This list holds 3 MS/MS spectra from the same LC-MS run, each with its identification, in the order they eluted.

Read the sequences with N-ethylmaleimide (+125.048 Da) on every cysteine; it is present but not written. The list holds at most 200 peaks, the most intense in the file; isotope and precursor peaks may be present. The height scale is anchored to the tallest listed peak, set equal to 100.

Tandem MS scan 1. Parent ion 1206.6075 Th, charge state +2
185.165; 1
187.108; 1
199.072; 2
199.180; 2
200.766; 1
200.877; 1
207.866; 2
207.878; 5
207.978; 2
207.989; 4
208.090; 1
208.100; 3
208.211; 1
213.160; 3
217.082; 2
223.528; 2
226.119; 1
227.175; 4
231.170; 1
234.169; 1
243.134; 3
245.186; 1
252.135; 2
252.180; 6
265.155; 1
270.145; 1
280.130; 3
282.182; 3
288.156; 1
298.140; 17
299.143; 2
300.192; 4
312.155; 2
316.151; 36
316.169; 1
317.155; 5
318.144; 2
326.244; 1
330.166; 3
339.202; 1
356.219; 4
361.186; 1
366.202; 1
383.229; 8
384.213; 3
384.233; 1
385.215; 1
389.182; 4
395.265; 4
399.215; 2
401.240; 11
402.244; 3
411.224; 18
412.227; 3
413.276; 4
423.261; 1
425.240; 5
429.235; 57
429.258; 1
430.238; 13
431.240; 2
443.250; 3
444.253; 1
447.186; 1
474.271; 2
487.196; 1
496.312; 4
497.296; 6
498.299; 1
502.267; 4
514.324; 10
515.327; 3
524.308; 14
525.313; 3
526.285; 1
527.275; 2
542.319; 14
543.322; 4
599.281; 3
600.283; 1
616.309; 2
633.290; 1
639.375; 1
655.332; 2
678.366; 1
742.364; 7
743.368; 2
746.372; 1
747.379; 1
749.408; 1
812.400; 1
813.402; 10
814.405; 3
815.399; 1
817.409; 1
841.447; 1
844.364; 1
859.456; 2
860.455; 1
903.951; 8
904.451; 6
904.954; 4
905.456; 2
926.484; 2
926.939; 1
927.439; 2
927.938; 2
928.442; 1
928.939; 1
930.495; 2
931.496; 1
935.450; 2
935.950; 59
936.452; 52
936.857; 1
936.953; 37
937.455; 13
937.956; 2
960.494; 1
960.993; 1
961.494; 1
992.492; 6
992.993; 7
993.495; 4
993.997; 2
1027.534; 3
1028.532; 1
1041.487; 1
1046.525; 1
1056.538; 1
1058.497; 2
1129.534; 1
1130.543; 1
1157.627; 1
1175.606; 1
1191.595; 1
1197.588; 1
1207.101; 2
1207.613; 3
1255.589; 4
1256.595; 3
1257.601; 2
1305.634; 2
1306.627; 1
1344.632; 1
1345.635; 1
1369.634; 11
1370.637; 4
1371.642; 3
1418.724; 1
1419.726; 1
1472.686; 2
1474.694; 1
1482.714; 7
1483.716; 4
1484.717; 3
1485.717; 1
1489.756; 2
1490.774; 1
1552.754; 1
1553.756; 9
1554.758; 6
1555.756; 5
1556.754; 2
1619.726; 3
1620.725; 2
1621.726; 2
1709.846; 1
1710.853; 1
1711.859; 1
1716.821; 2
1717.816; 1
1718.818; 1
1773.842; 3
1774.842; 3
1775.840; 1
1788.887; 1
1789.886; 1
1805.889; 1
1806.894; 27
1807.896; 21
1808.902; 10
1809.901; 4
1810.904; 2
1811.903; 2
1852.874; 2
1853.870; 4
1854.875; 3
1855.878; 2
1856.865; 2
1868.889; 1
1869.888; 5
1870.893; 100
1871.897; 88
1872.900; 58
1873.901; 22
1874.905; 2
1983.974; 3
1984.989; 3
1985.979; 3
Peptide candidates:
  ESVLIPGYALNCTIASQQM[Oxidation]PK[Label:13C(6)15N(2)] [confident, 99%]
Formula: C99[13C]6H170N24[15N]2O34S2
Residues whose order the peaks leave open: E1-S2, P20-K21
Assigned peaks:
  185.165 internal-VL-CO
  187.108 internal-SV
  199.072 b2-H2O
  199.180 internal-LI-CO
  213.160 internal-VL
  217.082 b2
  227.175 internal-LI
  234.169 y2-H2O
  252.180 y2
  282.182 internal-SVL-H2O
  288.156 a3
  298.140 b3-H2O
  299.143 b3-H2O isotope
  300.192 internal-SVL
  316.151 b3
  317.155 b3 isotope
  318.144 internal-PGY
  326.244 internal-VLI
  389.182 internal-PGYA
  399.215 y3
  401.240 a4
  402.244 a4 isotope
  411.224 b4-H2O
  412.227 b4-H2O isotope
  413.276 internal-SVLI
  429.235 b4
  430.238 b4 isotope
  431.240 b4 2nd isotope
  502.267 internal-PGYAL
  514.324 a5
  515.327 a5 isotope
  524.308 b5-H2O
  525.313 b5-H2O isotope
  527.275 y4
  542.319 b5
  543.322 b5 isotope
  616.309 internal-PGYALN
  639.375 b6
  655.332 y5
  678.366 y6-CH4SO
  742.364 y6
  743.368 y6 isotope
  749.408 y7-CH4SO
  813.402 y7
  814.405 y7 isotope
  841.447 b8-H2O
  859.456 b8
  860.455 b8 isotope
  903.951 y16-CH4SO++
  904.451 y16-CH4SO++ isotope
  904.954 y16-CH4SO++ 2nd isotope
  905.456 y16-CH4SO++ 3rd isotope
  926.484 y8
  926.939 y16-H2O++
  927.439 y16-NH3++
  927.938 y16-NH3++ isotope
  928.442 y16-NH3++ 2nd isotope
  928.939 y16-NH3++ 3rd isotope
  930.495 b9
  931.496 b9 isotope
  935.950 y16++
  936.452 y16++ isotope
  936.953 y16++ 2nd isotope
  937.455 y16++ 3rd isotope
  960.494 y17-CH4SO++
  960.993 y17-CH4SO++ isotope
  961.494 y17-CH4SO++ 2nd isotope
  992.492 y17++
  992.993 y17++ isotope
  993.495 y17++ 2nd isotope
  993.997 y17++ 3rd isotope
  1027.534 y9
  1028.532 y9 isotope
  1157.627 b11
  1191.595 y10-CH4SO
  1255.589 y10
  1256.595 y10 isotope
  1257.601 y10 2nd isotope
  1305.634 y11-CH4SO
  1306.627 y11-CH4SO isotope
  1369.634 y11
  1370.637 y11 isotope
  1371.642 y11 2nd isotope
  1418.724 y12-CH4SO
  1419.726 y12-CH4SO isotope
  1482.714 y12
  1483.716 y12 isotope
  1484.717 y12 2nd isotope
  1485.717 y12 3rd isotope
  1489.756 y13-CH4SO
  1553.756 y13
  1554.758 y13 isotope
  1555.756 y13 2nd isotope
  1556.754 y13 3rd isotope
  1709.846 y15-CH4SO
  1710.853 y15-CH4SO isotope
  1711.859 y15-CH4SO 2nd isotope
  1716.821 y14
  1717.816 y14 isotope
  1718.818 y14 2nd isotope
  1773.842 y15
  1774.842 y15 isotope
  1775.840 y15 2nd isotope
  1806.894 y16-CH4SO
  1807.896 y16-CH4SO isotope
  1808.902 y16-CH4SO 2nd isotope
  1809.901 y16-CH4SO 3rd isotope
  1852.874 y16-H2O
  1853.870 y16-NH3
  1854.875 y16-NH3 isotope
  1855.878 y16-NH3 2nd isotope
  1870.893 y16
  1871.897 y16 isotope
  1872.900 y16 2nd isotope
  1873.901 y16 3rd isotope
  1983.974 y17
  1984.989 y17 isotope
  1985.979 y17 2nd isotope

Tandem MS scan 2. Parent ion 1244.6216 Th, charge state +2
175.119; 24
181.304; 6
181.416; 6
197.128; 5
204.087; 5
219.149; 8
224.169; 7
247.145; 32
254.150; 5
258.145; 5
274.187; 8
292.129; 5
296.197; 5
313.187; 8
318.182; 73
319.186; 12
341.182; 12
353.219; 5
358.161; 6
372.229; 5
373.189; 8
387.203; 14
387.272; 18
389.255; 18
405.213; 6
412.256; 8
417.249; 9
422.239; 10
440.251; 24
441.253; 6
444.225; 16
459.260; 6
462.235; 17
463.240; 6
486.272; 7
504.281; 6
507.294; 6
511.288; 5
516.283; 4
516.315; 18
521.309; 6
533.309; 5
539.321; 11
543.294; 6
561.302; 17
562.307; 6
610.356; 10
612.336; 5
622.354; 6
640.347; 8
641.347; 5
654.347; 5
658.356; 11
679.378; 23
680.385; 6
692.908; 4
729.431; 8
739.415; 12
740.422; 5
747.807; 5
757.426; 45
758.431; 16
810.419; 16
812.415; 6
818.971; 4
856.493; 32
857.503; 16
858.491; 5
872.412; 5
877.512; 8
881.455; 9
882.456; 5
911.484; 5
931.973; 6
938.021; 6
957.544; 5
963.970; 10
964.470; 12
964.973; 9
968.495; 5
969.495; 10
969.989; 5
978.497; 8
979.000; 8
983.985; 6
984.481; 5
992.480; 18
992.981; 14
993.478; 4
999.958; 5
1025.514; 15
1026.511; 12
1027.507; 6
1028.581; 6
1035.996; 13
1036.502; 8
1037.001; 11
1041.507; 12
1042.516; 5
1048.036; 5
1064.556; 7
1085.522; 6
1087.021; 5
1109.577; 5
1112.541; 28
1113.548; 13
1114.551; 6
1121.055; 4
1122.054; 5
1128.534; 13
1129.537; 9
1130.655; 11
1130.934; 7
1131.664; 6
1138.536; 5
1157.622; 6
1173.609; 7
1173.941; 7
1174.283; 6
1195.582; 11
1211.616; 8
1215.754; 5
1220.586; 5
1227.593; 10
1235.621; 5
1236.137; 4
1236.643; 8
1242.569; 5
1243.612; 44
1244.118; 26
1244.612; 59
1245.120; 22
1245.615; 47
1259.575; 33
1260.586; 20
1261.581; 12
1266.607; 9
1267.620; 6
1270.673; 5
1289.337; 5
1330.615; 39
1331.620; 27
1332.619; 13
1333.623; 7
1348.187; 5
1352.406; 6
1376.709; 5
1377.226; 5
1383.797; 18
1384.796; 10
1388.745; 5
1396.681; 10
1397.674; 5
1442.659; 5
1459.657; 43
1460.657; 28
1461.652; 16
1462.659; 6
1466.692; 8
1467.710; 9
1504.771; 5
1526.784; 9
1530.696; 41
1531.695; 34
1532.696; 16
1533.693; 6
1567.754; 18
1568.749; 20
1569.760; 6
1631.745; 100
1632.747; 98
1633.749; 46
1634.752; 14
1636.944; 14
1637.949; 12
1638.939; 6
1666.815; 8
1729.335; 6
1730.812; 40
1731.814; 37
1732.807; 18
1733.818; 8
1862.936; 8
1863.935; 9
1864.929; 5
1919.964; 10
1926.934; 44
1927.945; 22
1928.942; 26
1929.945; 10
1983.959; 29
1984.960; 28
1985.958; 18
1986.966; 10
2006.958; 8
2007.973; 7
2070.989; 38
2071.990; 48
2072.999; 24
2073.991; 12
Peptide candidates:
  VFAVSGPVVTAEAM[Oxidation]SGSAMYELVR isolated at M+1 [confident, 99%]
Formula: C109H175N27O35S2
Residues whose order the peaks leave open: V1-F2
Assigned peaks:
  175.119 y1
  197.128 internal-PV
  219.149 a2
  247.145 b2
  254.150 internal-GPV
  258.145 internal-AVS
  274.187 y2
  296.197 internal-PVV
  318.182 b3
  319.186 b3 isotope
  341.182 internal-VSGP
  353.219 internal-GPVV
  387.272 y3
  389.255 a4
  405.213 internal-FAVS
  417.249 b4
  486.272 b5-H2O
  504.281 b5
  516.315 y4
  533.309 a6
  543.294 b6-H2O
  561.302 b6
  562.307 b6 isotope
  640.347 b7-H2O
  641.347 b7-H2O isotope
  658.356 b7
  679.378 y5
  680.385 y5 isotope
  729.431 a8
  739.415 b8-H2O
  740.422 b8-H2O isotope
  757.426 b8
  758.431 b8 isotope
  810.419 y6
  856.493 b9
  857.503 b9 isotope
  881.455 y7
  882.456 y7 isotope
  931.973 y18-CH4SO++
  957.544 b10
  963.970 y18++
  964.470 y18++ isotope
  964.973 y18++ 2nd isotope
  968.495 y8
  969.495 y8 isotope
  992.480 y19++
  992.981 y19++ isotope
  993.478 y19++ 2nd isotope
  1025.514 y9
  1026.511 y9 isotope
  1027.507 y9 2nd isotope
  1028.581 b11
  1035.996 y20++
  1036.502 y20++ isotope
  1037.001 y20++ 2nd isotope
  1085.522 y21++
  1112.541 y10
  1113.548 y10 isotope
  1114.551 y10 2nd isotope
  1121.055 y22++
  1157.622 b12
  1195.582 y11-CH4SO
  1244.118 parent++
  1244.612 parent++ isotope
  1245.120 parent++ 2nd isotope
  1245.615 parent++ 3rd isotope
  1259.575 y11
  1260.586 y11 isotope
  1261.581 y11 2nd isotope
  1330.615 y12
  1331.620 y12 isotope
  1332.619 y12 2nd isotope
  1333.623 y12 3rd isotope
  1459.657 y13
  1460.657 y13 isotope
  1461.652 y13 2nd isotope
  1462.659 y13 3rd isotope
  1466.692 y14-CH4SO
  1530.696 y14
  1531.695 y14 isotope
  1532.696 y14 2nd isotope
  1533.693 y14 3rd isotope
  1567.754 y15-CH4SO
  1568.749 y15-CH4SO isotope
  1569.760 y15-CH4SO 2nd isotope
  1631.745 y15
  1632.747 y15 isotope
  1633.749 y15 2nd isotope
  1634.752 y15 3rd isotope
  1666.815 y16-CH4SO
  1730.812 y16
  1731.814 y16 isotope
  1732.807 y16 2nd isotope
  1733.818 y16 3rd isotope
  1862.936 y18-CH4SO
  1863.935 y18-CH4SO isotope
  1864.929 y18-CH4SO 2nd isotope
  1919.964 y19-CH4SO
  1926.934 y18
  1927.945 y18 isotope
  1928.942 y18 2nd isotope
  1929.945 y18 3rd isotope
  1983.959 y19
  1984.960 y19 isotope
  1985.958 y19 2nd isotope
  1986.966 y19 3rd isotope
  2070.989 y20
  2071.990 y20 isotope
  2072.999 y20 2nd isotope
  2073.991 y20 3rd isotope

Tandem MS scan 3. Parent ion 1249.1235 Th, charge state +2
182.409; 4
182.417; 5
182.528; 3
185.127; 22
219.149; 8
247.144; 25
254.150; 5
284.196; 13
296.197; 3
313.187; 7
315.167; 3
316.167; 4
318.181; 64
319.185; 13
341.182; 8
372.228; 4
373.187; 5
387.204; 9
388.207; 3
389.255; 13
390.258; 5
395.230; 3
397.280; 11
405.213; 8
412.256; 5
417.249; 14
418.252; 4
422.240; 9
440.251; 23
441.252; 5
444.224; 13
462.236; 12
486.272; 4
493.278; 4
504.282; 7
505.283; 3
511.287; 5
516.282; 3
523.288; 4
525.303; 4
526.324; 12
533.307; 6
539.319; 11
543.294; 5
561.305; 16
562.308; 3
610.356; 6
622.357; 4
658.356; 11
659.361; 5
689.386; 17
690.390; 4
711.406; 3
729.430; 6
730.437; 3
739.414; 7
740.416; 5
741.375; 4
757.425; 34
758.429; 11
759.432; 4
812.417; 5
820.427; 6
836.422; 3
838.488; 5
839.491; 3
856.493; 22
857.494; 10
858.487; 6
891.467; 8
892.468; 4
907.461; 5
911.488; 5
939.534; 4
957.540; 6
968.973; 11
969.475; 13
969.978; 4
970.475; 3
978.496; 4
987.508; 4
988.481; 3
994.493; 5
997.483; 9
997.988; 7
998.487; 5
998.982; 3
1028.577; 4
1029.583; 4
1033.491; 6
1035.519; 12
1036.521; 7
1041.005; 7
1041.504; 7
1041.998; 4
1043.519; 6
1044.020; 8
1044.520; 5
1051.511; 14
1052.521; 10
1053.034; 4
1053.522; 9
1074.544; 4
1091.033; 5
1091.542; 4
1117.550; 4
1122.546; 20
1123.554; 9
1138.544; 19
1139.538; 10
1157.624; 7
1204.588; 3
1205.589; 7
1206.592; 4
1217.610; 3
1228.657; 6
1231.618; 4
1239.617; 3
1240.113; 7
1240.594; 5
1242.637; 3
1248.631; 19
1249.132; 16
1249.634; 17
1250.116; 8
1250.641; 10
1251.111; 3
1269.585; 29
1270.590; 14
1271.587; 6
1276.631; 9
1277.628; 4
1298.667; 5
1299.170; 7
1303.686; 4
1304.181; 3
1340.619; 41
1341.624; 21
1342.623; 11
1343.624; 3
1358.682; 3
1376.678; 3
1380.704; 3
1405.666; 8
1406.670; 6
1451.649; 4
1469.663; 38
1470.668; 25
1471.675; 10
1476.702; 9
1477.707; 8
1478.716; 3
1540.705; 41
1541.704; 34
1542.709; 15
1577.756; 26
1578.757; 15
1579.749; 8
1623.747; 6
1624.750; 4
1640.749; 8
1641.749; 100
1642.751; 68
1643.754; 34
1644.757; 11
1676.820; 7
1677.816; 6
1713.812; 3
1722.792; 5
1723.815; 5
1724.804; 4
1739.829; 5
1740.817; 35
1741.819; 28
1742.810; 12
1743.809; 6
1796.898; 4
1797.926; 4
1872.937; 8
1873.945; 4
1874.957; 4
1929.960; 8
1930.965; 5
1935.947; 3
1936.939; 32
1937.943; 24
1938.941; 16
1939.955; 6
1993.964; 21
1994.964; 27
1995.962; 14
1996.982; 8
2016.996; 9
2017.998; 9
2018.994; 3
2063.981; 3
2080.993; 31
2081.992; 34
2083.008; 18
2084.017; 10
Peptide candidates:
  VFAVSGPVVTAEAM[Oxidation]SGSAMYELVR[Label:13C(6)15N(4)] [probable, 90%]
  VFAVSGPVVTAEAMSGSAM[Oxidation]YELVR[Label:13C(6)15N(4)] [unlikely, 10%]
Localization is not certain.
Formula: C103[13C]6H175N23[15N]4O35S2
Residues whose order the peaks leave open: V1-F2
Assigned peaks, taking the likeliest candidate:
  185.127 y1
  219.149 a2
  247.144 b2
  254.150 internal-GPV
  284.196 y2
  296.197 internal-PVV
  315.167 internal-AVSG
  318.181 b3
  319.185 b3 isotope
  341.182 internal-VSGP
  389.255 a4
  390.258 a4 isotope
  397.280 y3
  405.213 internal-FAVS
  417.249 b4
  418.252 b4 isotope
  486.272 b5-H2O
  504.282 b5
  505.283 b5 isotope
  526.324 y4
  533.307 a6
  543.294 b6-H2O
  561.305 b6
  562.308 b6 isotope
  658.356 b7
  659.361 b7 isotope
  689.386 y5
  690.390 y5 isotope
  729.430 a8
  730.437 a8 isotope
  739.414 b8-H2O
  740.416 b8-H2O isotope
  757.425 b8
  758.429 b8 isotope
  759.432 b8 2nd isotope
  820.427 y6
  838.488 b9-H2O
  839.491 b9-H2O isotope
  856.493 b9
  857.494 b9 isotope
  891.467 y7
  892.468 y7 isotope
  939.534 b10-H2O
  957.540 b10
  968.973 y18++
  969.475 y18++ isotope
  969.978 y18++ 2nd isotope
  970.475 y18++ 3rd isotope
  978.496 y8
  988.481 y19-H2O++
  997.483 y19++
  997.988 y19++ isotope
  998.487 y19++ 2nd isotope
  998.982 y19++ 3rd isotope
  1028.577 b11
  1029.583 b11 isotope
  1035.519 y9
  1036.521 y9 isotope
  1041.005 y20++
  1041.504 y20++ isotope
  1041.998 y20++ 2nd isotope
  1122.546 y10
  1123.554 y10 isotope
  1157.624 b12
  1205.589 y11-CH4SO
  1206.592 y11-CH4SO isotope
  1228.657 b13
  1240.113 parent-H2O++
  1269.585 y11
  1270.590 y11 isotope
  1271.587 y11 2nd isotope
  1276.631 y12-CH4SO
  1277.628 y12-CH4SO isotope
  1340.619 y12
  1341.624 y12 isotope
  1342.623 y12 2nd isotope
  1343.624 y12 3rd isotope
  1405.666 y13-CH4SO
  1406.670 y13-CH4SO isotope
  1451.649 y13-H2O
  1469.663 y13
  1470.668 y13 isotope
  1471.675 y13 2nd isotope
  1476.702 y14-CH4SO
  1477.707 y14-CH4SO isotope
  1478.716 y14-CH4SO 2nd isotope
  1540.705 y14
  1541.704 y14 isotope
  1542.709 y14 2nd isotope
  1577.756 y15-CH4SO
  1578.757 y15-CH4SO isotope
  1579.749 y15-CH4SO 2nd isotope
  1623.747 y15-H2O
  1624.750 y15-H2O isotope
  1641.749 y15
  1642.751 y15 isotope
  1643.754 y15 2nd isotope
  1644.757 y15 3rd isotope
  1676.820 y16-CH4SO
  1677.816 y16-CH4SO isotope
  1740.817 y16
  1741.819 y16 isotope
  1742.810 y16 2nd isotope
  1743.809 y16 3rd isotope
  1872.937 y18-CH4SO
  1873.945 y18-CH4SO isotope
  1874.957 y18-CH4SO 2nd isotope
  1929.960 y19-CH4SO
  1930.965 y19-CH4SO isotope
  1936.939 y18
  1937.943 y18 isotope
  1938.941 y18 2nd isotope
  1939.955 y18 3rd isotope
  1993.964 y19
  1994.964 y19 isotope
  1995.962 y19 2nd isotope
  1996.982 y19 3rd isotope
  2016.996 y20-CH4SO
  2017.998 y20-CH4SO isotope
  2018.994 y20-CH4SO 2nd isotope
  2063.981 y20-NH3
  2080.993 y20
  2081.992 y20 isotope
  2083.008 y20 2nd isotope
  2084.017 y20 3rd isotope

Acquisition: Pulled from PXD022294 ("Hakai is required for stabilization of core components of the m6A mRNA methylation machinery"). Source organism: Drosophila melanogaster. Recorded for this sample: strain: S2R+; material: cells; silac mix: Hakai knockdown (heavy) vs lacZ control knockdown (light), forward. The proteins underwent trypsin digestion. Spectra were recorded on Q Exactive Plus using HCD fragmentation.